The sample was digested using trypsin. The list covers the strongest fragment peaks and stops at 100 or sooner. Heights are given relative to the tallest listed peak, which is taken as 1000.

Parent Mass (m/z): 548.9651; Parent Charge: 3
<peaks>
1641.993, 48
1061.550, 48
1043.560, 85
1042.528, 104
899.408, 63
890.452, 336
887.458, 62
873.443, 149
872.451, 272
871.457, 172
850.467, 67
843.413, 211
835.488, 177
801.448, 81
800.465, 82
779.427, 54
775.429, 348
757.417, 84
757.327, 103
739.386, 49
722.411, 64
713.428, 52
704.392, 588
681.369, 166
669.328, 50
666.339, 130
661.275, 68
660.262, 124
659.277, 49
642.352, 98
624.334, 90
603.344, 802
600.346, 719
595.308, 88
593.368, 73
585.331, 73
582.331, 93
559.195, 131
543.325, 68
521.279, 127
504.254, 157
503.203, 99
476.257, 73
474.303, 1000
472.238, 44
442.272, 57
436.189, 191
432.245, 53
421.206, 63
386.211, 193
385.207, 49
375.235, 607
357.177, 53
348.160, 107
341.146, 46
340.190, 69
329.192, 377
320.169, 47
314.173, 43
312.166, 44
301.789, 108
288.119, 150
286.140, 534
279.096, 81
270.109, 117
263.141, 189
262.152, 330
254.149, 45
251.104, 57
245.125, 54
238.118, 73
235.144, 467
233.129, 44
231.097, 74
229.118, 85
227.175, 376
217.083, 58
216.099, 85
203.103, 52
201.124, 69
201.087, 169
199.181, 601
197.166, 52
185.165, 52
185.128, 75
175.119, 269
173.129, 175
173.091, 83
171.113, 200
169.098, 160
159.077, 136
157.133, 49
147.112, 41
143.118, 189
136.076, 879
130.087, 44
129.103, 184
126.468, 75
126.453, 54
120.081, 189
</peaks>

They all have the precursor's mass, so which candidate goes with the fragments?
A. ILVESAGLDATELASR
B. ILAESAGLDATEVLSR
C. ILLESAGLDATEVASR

Option: B; peptide: ILAESAGLDATEVLSR. Number of matched b and y ions: 3 for A, 12 for B and 3 for C.

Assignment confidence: 99%
Fragment matches:
175.119: y1
262.152: y2
375.235: y3
474.303: y4
603.344: y5
704.392: y6
775.429: y7
890.452: y8
227.175: b2
585.331: b6
642.352: b7
1042.528: b11
245.125: y2-17
757.417: y7-18
872.451: y8-18
873.443: y8-17
624.334: b7-18
199.181: a2
216.099: internal-SAG
270.109: internal-AES-18
286.140: internal-GLD
288.119: internal-AES
314.173: internal-LAE
357.177: internal-AGLD
Probable second peptide in the scan: DGNGGLYPASIGTLPGR, charge 3, m/z 548.95; its peaks: y3 329.192, y5 543.325, y6 600.346, y7 713.428, y8 800.465